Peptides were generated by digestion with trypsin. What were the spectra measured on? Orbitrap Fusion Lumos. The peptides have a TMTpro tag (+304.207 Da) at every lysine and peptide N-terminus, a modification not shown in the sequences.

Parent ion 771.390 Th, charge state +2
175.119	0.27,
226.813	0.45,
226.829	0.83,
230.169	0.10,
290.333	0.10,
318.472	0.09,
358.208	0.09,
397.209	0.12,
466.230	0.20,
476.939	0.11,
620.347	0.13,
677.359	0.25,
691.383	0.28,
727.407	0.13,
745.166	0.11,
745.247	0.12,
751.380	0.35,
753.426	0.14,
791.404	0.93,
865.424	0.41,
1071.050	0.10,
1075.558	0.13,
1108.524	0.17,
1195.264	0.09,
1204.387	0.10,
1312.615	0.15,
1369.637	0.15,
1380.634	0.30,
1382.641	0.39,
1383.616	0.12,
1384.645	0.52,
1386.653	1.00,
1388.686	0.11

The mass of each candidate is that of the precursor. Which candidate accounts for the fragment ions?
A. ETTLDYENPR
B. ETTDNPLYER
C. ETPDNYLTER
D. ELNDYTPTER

The answer is ETTDNPLYER, option B. Matched b and y fragment ions: 2 for A, 7 for B, 2 for C and 2 for D.

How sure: firm, 99%
Fragment ions: 175.119: y1 +R, 677.359: y5, 791.404: y6 +N, 1108.524: y9 +TTD, 751.380: b4, 865.424: b5 +N, 1075.558: b7 +PL